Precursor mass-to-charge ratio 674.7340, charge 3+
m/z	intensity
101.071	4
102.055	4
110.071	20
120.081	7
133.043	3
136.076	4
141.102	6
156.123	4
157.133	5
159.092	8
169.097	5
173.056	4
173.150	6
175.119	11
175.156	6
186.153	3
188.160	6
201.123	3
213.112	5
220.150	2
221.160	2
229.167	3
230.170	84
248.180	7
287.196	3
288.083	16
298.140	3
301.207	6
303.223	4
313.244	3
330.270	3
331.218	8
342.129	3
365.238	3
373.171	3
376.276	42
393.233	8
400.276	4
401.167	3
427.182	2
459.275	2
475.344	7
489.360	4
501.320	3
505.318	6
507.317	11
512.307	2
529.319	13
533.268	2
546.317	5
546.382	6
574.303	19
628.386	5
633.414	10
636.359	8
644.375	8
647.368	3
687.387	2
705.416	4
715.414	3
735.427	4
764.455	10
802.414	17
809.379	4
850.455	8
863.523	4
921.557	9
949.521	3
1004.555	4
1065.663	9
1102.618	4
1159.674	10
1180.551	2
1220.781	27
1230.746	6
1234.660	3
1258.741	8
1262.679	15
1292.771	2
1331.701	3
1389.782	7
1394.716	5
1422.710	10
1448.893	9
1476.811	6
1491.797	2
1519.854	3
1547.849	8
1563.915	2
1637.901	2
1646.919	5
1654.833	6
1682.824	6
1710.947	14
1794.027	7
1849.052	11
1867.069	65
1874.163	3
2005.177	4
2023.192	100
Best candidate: (+229.16)-TQDLDK(+229.16)VMSAVK(+229.16) - high, 99%
Chemical formula: C80[13C]12H159N18[15N]3O26S
Theoretical neutral mass: 2021.1799 Da
Precursor error: +0.1 ppm
Bonds covered: 11 of 11
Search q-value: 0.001
Protein match: NIF3-like protein 1 (NIF3L1, Q9GZT8)
Location: 176-187
Species: Homo sapiens
Precursor neutral mass: 2021.180 Da
Cleavage: one end was not made by the enzyme
Ions assigned: y1 (376.276); y2 (475.344); y3 (546.382); y4 (633.414); y5 (764.455); y6 (863.523); y7 (1220.781); y9 (1448.893); y10 (1563.915); b1 (331.218); b2 (459.275); b3 (574.303); b4 (687.387); b5 (802.414); b6 (1159.674); b7 (1258.741); b8 (1389.782); b9 (1476.811); b10 (1547.849); b11 (1646.919); a1 (303.223); a7 (1230.746); a10 (1519.854); immonium Q (101.071); cleaved tag (230.170)

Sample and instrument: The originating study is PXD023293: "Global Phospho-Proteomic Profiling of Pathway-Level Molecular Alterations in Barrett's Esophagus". Source species: Homo sapiens. Experimental condition: material: esophageal biopsy; multiplexed: Barrett's esophagus, paired adjacent normal and non-Barrett's control biopsies. For digestion, trypsin was used. MS instrument: Q Exactive HF-X. Fragment peaks have been charge-reduced to 1+ wherever their charge could be determined.